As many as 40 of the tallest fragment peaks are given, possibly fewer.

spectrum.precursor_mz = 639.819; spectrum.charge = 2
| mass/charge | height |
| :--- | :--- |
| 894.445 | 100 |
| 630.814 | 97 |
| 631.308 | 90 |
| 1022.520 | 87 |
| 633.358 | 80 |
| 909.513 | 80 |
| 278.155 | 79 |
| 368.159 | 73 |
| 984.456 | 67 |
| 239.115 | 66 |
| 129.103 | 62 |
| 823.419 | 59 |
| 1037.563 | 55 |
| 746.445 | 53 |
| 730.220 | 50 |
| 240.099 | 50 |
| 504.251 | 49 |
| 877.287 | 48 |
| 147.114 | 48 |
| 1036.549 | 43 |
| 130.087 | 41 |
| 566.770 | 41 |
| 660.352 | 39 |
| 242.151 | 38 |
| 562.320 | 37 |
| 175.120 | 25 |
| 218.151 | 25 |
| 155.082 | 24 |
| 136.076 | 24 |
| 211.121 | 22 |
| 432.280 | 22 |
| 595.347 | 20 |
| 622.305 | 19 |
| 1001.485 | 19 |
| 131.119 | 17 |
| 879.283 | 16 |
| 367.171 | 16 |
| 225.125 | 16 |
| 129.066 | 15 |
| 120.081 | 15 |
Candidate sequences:
1. QQQAYRPEMK | 99%
Modified residues: none | Calculated mass: 1277.6187 Da | Explained intensity: 55% | Protein: Heterogeneous nuclear ribonucleoprotein U-like protein 1 (HNRNPUL1, Q9BUJ2) | Residues: 133-142 | Observed mass: 1277.623 Da | Residues whose order the peaks leave open: Q3-A4, P7-E8
Identified fragments: p-H2O++ (630.814), p-NH3++ (631.308), y8 (1022.520), y2 (278.155), b3-NH3 (368.159), b8-NH3 (984.456), b2-H2O (239.115), y1-H2O (129.103), y6 (823.419), b2-NH3 (240.099), y4 (504.251), y1 (147.114), y1-NH3 (130.087), b9++ (566.770), y5 (660.352), Imm-Y (136.076), b8 (1001.485), b3-H2O (367.171)

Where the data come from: Sample: Homo sapiens. Fragmentation: HCD.